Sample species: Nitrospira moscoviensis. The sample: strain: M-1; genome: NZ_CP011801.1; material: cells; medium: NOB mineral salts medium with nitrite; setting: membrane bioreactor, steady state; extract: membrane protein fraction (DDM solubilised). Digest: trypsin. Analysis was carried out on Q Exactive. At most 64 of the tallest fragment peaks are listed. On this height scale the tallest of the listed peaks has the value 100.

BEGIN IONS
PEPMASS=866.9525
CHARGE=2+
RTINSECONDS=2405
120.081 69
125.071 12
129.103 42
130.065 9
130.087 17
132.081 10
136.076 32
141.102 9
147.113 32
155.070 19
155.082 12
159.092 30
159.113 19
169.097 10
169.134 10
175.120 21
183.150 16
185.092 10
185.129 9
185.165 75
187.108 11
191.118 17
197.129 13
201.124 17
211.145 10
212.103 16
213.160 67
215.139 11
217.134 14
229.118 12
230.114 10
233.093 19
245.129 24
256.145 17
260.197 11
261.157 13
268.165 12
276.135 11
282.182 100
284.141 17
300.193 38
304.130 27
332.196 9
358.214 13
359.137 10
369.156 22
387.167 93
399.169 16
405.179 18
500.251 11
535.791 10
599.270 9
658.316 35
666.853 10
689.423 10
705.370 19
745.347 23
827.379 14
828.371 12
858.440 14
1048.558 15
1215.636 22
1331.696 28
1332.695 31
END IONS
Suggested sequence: [Formyl]-FGATIPFILSPNDGQK (85%); alternatively none of these (15%)
Modifications: formylation on the N-terminus
Chemical formula: C80H121N19O24
Mass error: +4.2 ppm
Intensity explained: 35%
Backbone bonds with an ion: 9 of 15
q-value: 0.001
Protein match: Putative NHL repeat protein (NITMOv2_1342, A0A0K2G9Z7)
Position in protein: 616-631
Protein's organism: Nitrospira moscoviensis
Precursor neutral mass: 1731.890 Da
Ion assignments: Imm-F 120.081; y1-H2O 129.103; y1-NH3 130.087; y1 147.113; int. GAT-H2O 212.103; int. GAT 230.114; b2 233.093; a3 276.135; b3 304.130; y3 332.196; int. IPF 358.214; b4-H2O 387.167; b4 405.179; b5-H2O 500.251; y6 658.316; y7 745.347; y8 858.440; y11 1215.636